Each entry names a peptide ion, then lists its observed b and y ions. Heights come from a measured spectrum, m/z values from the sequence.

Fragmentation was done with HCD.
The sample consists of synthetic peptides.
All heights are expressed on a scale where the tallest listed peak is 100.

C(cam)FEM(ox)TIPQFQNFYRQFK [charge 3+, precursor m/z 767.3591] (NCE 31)
m/z: 147.113; int: 7.0; annotation: y1
m/z: 294.181; int: 2.0; annotation: y2
m/z: 308.106; int: 19.0; annotation: b2
m/z: 437.149; int: 14.0; annotation: b3
m/z: 578.341; int: 2.0; annotation: y4
m/z: 584.184; int: 2.0; annotation: b4
m/z: 639.325; int: 5.0; annotation: y9^2
m/z: 685.232; int: 2.0; annotation: b5
m/z: 703.354; int: 2.0; annotation: y10^2
m/z: 741.404; int: 5.0; annotation: y5
m/z: 751.881; int: 100.0; annotation: y11^2
m/z: 808.423; int: 14.0; annotation: y12^2
m/z: 858.946; int: 13.0; annotation: y13^2
m/z: 888.473; int: 2.0; annotation: y6
m/z: 932.464; int: 18.0; annotation: y14^2
m/z: 996.985; int: 21.0; annotation: y15^2
m/z: 1002.516; int: 8.0; annotation: y7
m/z: 1070.520; int: 2.0; annotation: y16^2
m/z: 1130.574; int: 5.0; annotation: y8
m/z: 1277.643; int: 6.0; annotation: y9
m/z: 1405.701; int: 2.0; annotation: y10
m/z: 1502.754; int: 19.0; annotation: y11

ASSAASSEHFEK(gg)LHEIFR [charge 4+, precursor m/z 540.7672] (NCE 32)
m/z: 159.076; int: 59.0; annotation: b2
m/z: 175.119; int: 13.0; annotation: y1
m/z: 246.108; int: 6.0; annotation: b3
m/z: 317.146; int: 5.0; annotation: b4
m/z: 322.187; int: 7.0; annotation: y2
m/z: 351.190; int: 15.0; annotation: y5^2
m/z: 435.271; int: 14.0; annotation: y3
m/z: 490.593; int: 19.0; annotation: y10^3
m/z: 528.801; int: 9.0; annotation: y7^2
m/z: 533.607; int: 5.0; annotation: y11^3
m/z: 562.618; int: 18.0; annotation: y12^3
m/z: 564.314; int: 30.0; annotation: y4
m/z: 591.629; int: 64.0; annotation: y13^3
m/z: 593.322; int: 8.0; annotation: y8^2
m/z: 615.308; int: 100.0; annotation: y14^3
m/z: 638.987; int: 56.0; annotation: y15^3
m/z: 662.650; int: 5.0; annotation: b17^3
m/z: 666.857; int: 33.0; annotation: y9^2
m/z: 667.997; int: 40.0; annotation: y16^3
m/z: 697.008; int: 8.0; annotation: y17^3
m/z: 701.373; int: 35.0; annotation: y5
m/z: 735.386; int: 45.0; annotation: y10^2
m/z: 799.907; int: 10.0; annotation: y11^2
m/z: 814.457; int: 13.0; annotation: y6
m/z: 843.423; int: 34.0; annotation: y12^2
m/z: 886.939; int: 59.0; annotation: y13^2
m/z: 922.458; int: 51.0; annotation: y14^2
m/z: 957.977; int: 10.0; annotation: y15^2
m/z: 1056.595; int: 6.0; annotation: y7
m/z: 1185.637; int: 9.0; annotation: y8
m/z: 1332.706; int: 10.0; annotation: y9

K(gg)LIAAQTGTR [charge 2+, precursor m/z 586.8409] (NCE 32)
m/z: 175.119; int: 3.0; annotation: y1
m/z: 333.188; int: 3.0; annotation: y3
m/z: 356.229; int: 13.0; annotation: b2
m/z: 434.236; int: 4.0; annotation: y4
m/z: 469.313; int: 22.0; annotation: b3
m/z: 540.350; int: 4.0; annotation: b4
m/z: 562.294; int: 7.0; annotation: y5
m/z: 611.388; int: 1.0; annotation: b5
m/z: 633.331; int: 23.0; annotation: y6
m/z: 704.369; int: 67.0; annotation: y7
m/z: 817.453; int: 100.0; annotation: y8
m/z: 930.537; int: 22.0; annotation: y9

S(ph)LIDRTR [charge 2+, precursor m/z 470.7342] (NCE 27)
m/z: 175.119; int: 21.3; annotation: y1
m/z: 274.151; int: 24.7; annotation: y4^2
m/z: 276.167; int: 11.2; annotation: y2
m/z: 330.693; int: 41.6; annotation: y5^2
m/z: 387.235; int: 100.0; annotation: y6^2
m/z: 394.174; int: 3.4; annotation: b3
m/z: 432.268; int: 14.6; annotation: y3
m/z: 547.295; int: 9.0; annotation: y4
m/z: 660.379; int: 3.4; annotation: y5
m/z: 665.302; int: 2.2; annotation: b5

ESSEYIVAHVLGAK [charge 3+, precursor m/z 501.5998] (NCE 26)
m/z: 147.113; int: 4.0; annotation: y1
m/z: 217.082; int: 23.0; annotation: b2
m/z: 275.171; int: 5.0; annotation: y3
m/z: 304.114; int: 1.0; annotation: b3
m/z: 312.695; int: 12.0; annotation: y6^2
m/z: 348.214; int: 20.0; annotation: y7^2
m/z: 388.255; int: 5.0; annotation: y4
m/z: 397.748; int: 61.0; annotation: y8^2
m/z: 454.290; int: 59.0; annotation: y9^2
m/z: 487.324; int: 7.0; annotation: y5
m/z: 535.821; int: 100.0; annotation: y10^2
m/z: 600.343; int: 19.0; annotation: y11^2
m/z: 624.383; int: 13.0; annotation: y6
m/z: 643.859; int: 33.0; annotation: y12^2
m/z: 687.375; int: 8.0; annotation: y13^2
m/z: 695.420; int: 26.0; annotation: y7
m/z: 794.488; int: 26.0; annotation: y8
m/z: 907.572; int: 4.0; annotation: y9
m/z: 1070.636; int: 2.0; annotation: y10

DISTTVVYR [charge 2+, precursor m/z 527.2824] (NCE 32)
m/z: 175.119; int: 7.0; annotation: y1
m/z: 229.118; int: 16.0; annotation: b2
m/z: 316.150; int: 2.0; annotation: b3
m/z: 338.182; int: 5.0; annotation: y2
m/z: 437.251; int: 11.0; annotation: y3
m/z: 536.319; int: 13.0; annotation: y4
m/z: 637.367; int: 22.0; annotation: y5
m/z: 738.414; int: 21.0; annotation: y6
m/z: 825.446; int: 100.0; annotation: y7